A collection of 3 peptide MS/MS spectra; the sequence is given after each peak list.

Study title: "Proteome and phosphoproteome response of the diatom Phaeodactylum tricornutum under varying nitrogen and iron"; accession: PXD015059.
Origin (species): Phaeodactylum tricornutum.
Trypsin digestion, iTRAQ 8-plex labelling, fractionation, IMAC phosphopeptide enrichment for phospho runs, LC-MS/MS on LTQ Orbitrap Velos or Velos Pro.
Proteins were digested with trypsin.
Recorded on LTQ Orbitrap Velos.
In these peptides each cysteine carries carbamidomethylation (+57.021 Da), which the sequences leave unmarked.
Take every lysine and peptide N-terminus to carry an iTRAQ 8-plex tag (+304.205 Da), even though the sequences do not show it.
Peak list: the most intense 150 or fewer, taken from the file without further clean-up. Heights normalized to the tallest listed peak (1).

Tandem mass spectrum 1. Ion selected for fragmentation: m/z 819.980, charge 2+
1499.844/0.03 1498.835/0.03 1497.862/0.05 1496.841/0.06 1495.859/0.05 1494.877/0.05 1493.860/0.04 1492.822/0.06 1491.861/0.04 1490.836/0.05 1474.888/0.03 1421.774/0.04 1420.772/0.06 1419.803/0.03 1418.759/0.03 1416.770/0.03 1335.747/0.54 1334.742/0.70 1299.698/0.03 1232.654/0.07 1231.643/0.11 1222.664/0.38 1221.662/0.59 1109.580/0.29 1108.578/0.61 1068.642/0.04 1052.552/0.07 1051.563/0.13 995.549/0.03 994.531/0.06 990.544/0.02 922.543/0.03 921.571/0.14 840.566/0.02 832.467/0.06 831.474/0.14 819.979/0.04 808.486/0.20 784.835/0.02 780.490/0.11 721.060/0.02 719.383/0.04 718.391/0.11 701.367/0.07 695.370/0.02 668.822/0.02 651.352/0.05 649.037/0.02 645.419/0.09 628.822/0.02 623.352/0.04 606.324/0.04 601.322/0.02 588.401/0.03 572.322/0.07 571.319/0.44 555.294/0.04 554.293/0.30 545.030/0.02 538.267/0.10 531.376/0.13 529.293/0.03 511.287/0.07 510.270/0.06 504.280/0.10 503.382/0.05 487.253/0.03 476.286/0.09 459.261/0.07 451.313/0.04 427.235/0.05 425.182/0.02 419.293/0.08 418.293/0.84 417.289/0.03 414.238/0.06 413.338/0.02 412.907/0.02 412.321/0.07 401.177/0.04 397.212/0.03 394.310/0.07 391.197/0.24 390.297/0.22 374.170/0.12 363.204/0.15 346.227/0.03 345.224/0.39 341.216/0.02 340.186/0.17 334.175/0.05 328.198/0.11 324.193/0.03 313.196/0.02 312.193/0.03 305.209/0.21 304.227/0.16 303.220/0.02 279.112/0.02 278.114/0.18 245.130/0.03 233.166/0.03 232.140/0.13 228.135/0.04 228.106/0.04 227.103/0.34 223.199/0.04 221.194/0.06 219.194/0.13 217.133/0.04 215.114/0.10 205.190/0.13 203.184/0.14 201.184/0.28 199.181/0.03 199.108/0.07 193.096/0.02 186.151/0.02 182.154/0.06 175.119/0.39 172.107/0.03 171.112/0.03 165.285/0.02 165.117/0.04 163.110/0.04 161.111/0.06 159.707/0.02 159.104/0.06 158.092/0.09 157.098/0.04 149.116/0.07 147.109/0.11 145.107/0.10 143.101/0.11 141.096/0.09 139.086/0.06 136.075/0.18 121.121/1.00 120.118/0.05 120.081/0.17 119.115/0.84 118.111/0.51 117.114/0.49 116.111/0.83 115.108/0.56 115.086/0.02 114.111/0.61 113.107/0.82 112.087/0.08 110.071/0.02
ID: LIGGYLFPEIGR
ID confidence: 99%
Runners-up: none found
Chemical formula: C71[13C]7H123N18[15N]O19
Protein: LL-diaminopimelate aminotransferase (PTTT1_LOCUS19974, A0A8J9T4L1)
Order taken from the database: P8-E9
Explained peaks: 175.12 -> y(1); 232.14 -> y(2); 345.22 -> y(3); 571.32 -> y(5); 718.39 -> y(6); 831.47 -> y(7); 994.53 -> y(8); 1051.56 -> y(9); 1108.58 -> y(10); 1221.66 -> y(11); 418.29 -> b(1); 531.38 -> b(2); 588.40 -> b(3); 645.42 -> b(4); 808.49 -> b(5); 921.57 -> b(6); 1068.64 -> b(7); 158.09 -> y(1)-NH3; 215.11 -> y(2)-NH3; 328.20 -> y(3)-NH3; 554.29 -> y(5)-NH3; 701.37 -> y(6)-NH3; 390.30 -> a(1); 503.38 -> a(2); 780.49 -> a(5); 819.98 -> p 2+; 171.11 -> internal-IG; 199.11 -> internal-PE-CO; 217.13 -> internal-FP-CO; 227.10 -> internal-PE; 228.14 -> internal-IGG; 245.13 -> internal-FP; 278.11 -> internal-GGY; 334.18 -> internal-GYL; 340.19 -> internal-PEI; 374.17 -> internal-FPE; 391.20 -> internal-IGGY; 487.25 -> internal-LFPE; 112.09 -> imm(R-NH3); 136.08 -> imm(Y); 113.11 -> reporter; 114.11 -> reporter; 115.11 -> reporter; 116.11 -> reporter; 117.11 -> reporter; 118.11 -> reporter; 119.12 -> reporter; 120.12 -> reporter; 121.12 -> reporter; 228.11 -> internal-PE iso1; 346.23 -> y(3) iso1; 419.29 -> b(1) iso1; 555.29 -> y(5)-NH3 iso1; 572.32 -> y(5) iso1; 1109.58 -> y(10) iso1; 1222.66 -> y(11) iso1

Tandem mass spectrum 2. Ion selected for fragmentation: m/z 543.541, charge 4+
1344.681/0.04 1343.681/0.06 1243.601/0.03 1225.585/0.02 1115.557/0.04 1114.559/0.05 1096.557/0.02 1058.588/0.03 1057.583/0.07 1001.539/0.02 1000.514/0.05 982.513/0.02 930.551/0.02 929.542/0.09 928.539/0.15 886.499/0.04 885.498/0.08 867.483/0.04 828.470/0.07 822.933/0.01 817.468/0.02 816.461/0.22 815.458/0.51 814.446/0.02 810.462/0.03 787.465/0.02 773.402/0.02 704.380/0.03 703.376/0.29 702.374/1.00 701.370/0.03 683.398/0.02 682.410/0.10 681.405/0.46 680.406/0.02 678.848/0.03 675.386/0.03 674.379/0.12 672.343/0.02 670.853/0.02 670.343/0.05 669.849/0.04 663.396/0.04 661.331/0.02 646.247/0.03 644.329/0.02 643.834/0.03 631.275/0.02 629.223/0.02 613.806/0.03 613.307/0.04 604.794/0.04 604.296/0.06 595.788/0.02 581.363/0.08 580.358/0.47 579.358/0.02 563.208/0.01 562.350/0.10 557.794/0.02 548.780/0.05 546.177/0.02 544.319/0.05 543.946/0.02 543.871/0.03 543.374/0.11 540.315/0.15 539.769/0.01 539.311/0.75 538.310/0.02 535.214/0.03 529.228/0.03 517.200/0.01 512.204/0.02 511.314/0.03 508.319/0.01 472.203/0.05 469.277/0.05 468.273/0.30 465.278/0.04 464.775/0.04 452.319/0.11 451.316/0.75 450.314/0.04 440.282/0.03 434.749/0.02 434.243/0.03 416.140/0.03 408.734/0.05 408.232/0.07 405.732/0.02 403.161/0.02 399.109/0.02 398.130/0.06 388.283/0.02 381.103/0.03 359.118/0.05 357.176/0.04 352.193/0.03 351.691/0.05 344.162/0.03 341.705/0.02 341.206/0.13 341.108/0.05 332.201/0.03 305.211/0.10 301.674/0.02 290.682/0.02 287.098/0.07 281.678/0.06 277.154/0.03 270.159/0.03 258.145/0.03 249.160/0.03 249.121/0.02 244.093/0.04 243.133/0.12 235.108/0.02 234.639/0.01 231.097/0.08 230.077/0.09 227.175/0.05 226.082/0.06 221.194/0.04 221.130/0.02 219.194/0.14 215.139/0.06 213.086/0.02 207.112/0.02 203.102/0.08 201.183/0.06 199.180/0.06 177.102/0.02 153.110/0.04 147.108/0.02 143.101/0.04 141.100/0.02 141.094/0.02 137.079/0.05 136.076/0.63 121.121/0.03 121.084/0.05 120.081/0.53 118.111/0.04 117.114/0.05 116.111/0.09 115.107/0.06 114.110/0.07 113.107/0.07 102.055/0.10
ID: YAYIIENDGFTEK
ID confidence: 99%
Runners-up: none found
Chemical formula: C86[13C]14H151N21[15N]2O30
Protein: Iron starvation induced protein (ISIP2A, B7FYL2)
Order taken from the database: none
Explained peaks: 451.32 -> y(1); 580.36 -> y(2); 290.68 -> y(2) 2+; 681.41 -> y(3); 341.21 -> y(3) 2+; 828.47 -> y(4); 885.50 -> y(5); 1000.51 -> y(6); 1114.56 -> y(7); 1243.60 -> y(8); 678.85 -> y(9) 2+; 468.27 -> b(1); 539.31 -> b(2); 702.37 -> b(3); 815.46 -> b(4); 928.54 -> b(5); 1057.58 -> b(6); 1343.68 -> b(9); 562.35 -> y(2)-H2O; 281.68 -> y(2)-H2O 2+; 663.40 -> y(3)-H2O; 332.20 -> y(3)-H2O 2+; 810.46 -> y(4)-H2O; 405.73 -> y(4)-H2O 2+; 867.48 -> y(5)-H2O; 434.24 -> y(5)-H2O 2+; 982.51 -> y(6)-H2O; 1096.56 -> y(7)-H2O; 548.78 -> y(7)-H2O 2+; 1225.59 -> y(8)-H2O; 613.31 -> y(8)-H2O 2+; 669.85 -> y(9)-H2O 2+; 440.28 -> a(1); 511.31 -> a(2); 674.38 -> a(3); 787.47 -> a(4); 199.18 -> internal-II-CO; 203.10 -> internal-TE-CO; 207.11 -> internal-AY-CO; 213.09 -> internal-TE-H2O; 215.14 -> internal-IE-CO; 226.08 -> internal-EN-H2O; 227.18 -> internal-II; 230.08 -> internal-ND; 231.10 -> internal-TE; 235.11 -> internal-AY; 243.13 -> internal-IE; 244.09 -> internal-EN; 249.12 -> internal-FT; 249.16 -> internal-YI-CO; 277.15 -> internal-YI; 287.10 -> internal-NDG; 341.11 -> internal-END-H2O; 357.18 -> internal-IEN; 359.12 -> internal-END; 416.14 -> internal-ENDG; 472.20 -> internal-IEND; 102.06 -> imm(E); 136.08 -> imm(Y); 305.21 -> intact tag; 113.11 -> reporter; 114.11 -> reporter; 115.11 -> reporter; 116.11 -> reporter; 117.11 -> reporter; 118.11 -> reporter; 121.12 -> reporter; 137.08 -> imm(Y) iso1; 341.71 -> y(3) 2+ iso1; 434.75 -> y(5)-H2O 2+ iso1; 452.32 -> y(1) iso1; 469.28 -> b(1) iso1; 540.32 -> b(2) iso1; 581.36 -> y(2) iso1; 613.81 -> y(8)-H2O 2+ iso1; 675.39 -> a(3) iso1; 682.41 -> y(3) iso1; 703.38 -> b(3) iso1; 704.38 -> b(3) iso2; 816.46 -> b(4) iso1; 817.47 -> b(4) iso2; 886.50 -> y(5) iso1; 929.54 -> b(5) iso1; 930.55 -> b(5) iso2; 1058.59 -> b(6) iso1; 1115.56 -> y(7) iso1; 1344.68 -> b(9) iso1

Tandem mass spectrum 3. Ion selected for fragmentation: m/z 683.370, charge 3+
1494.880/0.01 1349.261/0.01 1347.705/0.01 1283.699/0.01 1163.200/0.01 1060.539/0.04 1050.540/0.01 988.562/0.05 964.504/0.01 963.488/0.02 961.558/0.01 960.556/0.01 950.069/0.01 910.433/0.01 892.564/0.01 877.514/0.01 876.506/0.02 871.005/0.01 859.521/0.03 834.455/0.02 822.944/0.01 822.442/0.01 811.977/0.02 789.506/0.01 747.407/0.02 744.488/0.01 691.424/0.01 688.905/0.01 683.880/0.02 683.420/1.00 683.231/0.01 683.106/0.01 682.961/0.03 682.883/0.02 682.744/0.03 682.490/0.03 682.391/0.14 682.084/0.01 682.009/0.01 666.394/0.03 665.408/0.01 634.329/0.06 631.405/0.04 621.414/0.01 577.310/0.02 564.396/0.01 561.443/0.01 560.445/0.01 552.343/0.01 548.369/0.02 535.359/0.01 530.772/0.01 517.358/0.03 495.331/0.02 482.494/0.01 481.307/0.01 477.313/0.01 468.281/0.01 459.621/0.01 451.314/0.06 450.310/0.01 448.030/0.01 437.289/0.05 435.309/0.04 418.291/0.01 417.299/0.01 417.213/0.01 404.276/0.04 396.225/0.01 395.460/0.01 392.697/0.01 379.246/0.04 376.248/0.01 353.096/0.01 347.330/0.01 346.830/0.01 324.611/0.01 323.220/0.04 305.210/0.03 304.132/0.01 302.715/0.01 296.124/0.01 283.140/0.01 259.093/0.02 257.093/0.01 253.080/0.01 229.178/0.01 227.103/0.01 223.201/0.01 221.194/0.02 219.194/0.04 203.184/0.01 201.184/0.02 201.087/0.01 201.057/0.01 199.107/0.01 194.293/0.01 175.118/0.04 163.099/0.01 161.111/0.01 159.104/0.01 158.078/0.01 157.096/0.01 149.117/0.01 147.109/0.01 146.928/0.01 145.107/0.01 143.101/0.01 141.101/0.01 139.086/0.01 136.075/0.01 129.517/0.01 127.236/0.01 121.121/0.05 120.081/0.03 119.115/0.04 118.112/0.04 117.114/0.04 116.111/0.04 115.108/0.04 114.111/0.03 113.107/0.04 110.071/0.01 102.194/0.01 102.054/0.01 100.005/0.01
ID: VLNIDEPESLGPYAAR
ID confidence: 99%
Runners-up: none found
Chemical formula: C84[13C]7H146N23[15N]O29
Protein: Uncharacterized protein (PTTT1_LOCUS24615, A0A8J9X572)
Order taken from the database: P12-A15
Explained peaks: 175.12 -> y(1); 577.31 -> y(5); 634.33 -> y(6); 747.41 -> y(7); 834.46 -> y(8); 963.49 -> y(9); 1060.54 -> y(10); 530.77 -> y(10) 2+; 404.28 -> b(1); 517.36 -> b(2); 631.41 -> b(3); 744.49 -> b(4); 859.52 -> b(5); 988.56 -> b(6); 1283.70 -> b(9)-H2O; 102.05 -> imm(E); 136.08 -> imm(Y); 305.21 -> intact tag; 113.11 -> reporter; 114.11 -> reporter; 115.11 -> reporter; 116.11 -> reporter; 117.11 -> reporter; 118.11 -> reporter; 119.12 -> reporter; 121.12 -> reporter